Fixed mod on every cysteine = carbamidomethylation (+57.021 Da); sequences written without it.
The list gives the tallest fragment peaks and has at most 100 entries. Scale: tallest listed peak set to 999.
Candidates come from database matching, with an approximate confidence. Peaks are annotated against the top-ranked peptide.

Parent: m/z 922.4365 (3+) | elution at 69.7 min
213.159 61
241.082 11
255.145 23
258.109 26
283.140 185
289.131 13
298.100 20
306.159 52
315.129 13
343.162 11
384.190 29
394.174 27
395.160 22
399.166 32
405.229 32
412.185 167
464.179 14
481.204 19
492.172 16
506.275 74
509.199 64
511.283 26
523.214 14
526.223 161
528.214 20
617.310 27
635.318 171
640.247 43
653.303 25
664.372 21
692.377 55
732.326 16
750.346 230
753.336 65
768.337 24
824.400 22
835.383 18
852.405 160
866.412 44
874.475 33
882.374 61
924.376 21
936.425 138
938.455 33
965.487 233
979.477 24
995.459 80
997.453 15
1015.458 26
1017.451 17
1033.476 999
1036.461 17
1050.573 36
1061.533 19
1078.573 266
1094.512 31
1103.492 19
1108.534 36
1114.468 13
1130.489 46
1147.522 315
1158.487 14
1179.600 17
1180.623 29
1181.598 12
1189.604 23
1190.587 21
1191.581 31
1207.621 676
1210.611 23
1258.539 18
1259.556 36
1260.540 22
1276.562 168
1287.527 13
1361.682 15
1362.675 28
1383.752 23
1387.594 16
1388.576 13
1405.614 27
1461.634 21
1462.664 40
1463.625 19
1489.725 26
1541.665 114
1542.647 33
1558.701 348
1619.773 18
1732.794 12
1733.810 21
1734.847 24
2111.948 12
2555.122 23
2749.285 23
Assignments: [(306.159, "y2 +MR"), (405.229, "y3 +V"), (506.275, "y4 +T"), (635.318, "y5 +E"), (750.346, "y6 +D"), (936.425, "y7 +W"), (1033.476, "y8 +P"), (1147.522, "y9 +N"), (1276.562, "y10 +E"), (1461.634, "y12 +GQ"), (1558.701, "y13 +P"), (213.159, "b2 +VI"), (692.377, "b6"), (852.405, "b7 +C"), (965.487, "b8 +L"), (1078.573, "b9 +L"), (1207.621, "b10 +E"), (1361.682, "b12 +PG"), (289.131, "y2-NH3"), (617.310, "y5-H2O"), (732.326, "y6-H2O"), (1015.458, "y8-H2O"), (1130.489, "y9-NH3"), (1258.539, "y10-H2O"), (1387.594, "y11-NH3"), (1541.665, "y13-NH3"), (835.383, "b7-NH3"), (1189.604, "b10-H2O"), (1190.587, "b10-NH3"), (1050.573, "a9"), (258.109, "int. QE"), (283.140, "int. PGQ"), (315.129, "int. GQE"), (343.162, "int. IND"), (399.166, "int. PWD"), (412.185, "int. EPGQ"), (526.223, "int. PGQEN"), (1191.581, "b10-NH3 M+1")]
Peptide candidates: {"VIINDHCLLEPGQENPWDETVMR": 0.99}
Precursor mass error: -2.6 ppm; Bonds covered: 17 of 22; Taxon: Sordaria macrospora

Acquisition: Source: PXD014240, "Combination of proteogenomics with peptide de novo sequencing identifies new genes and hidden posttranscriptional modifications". The sample derives from Sordaria macrospora. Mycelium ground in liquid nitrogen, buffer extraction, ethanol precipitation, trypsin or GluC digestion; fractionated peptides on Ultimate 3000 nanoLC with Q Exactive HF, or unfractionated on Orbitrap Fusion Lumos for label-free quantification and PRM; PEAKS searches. Sample details: strain: R19027 (wild type); genotype: wild type; genome: PRJNA391581; material: mycelium; time: 7 days; medium: BMM liquid medium; method: trypsin digestion, pH 8. The peptides result from digestion with trypsin.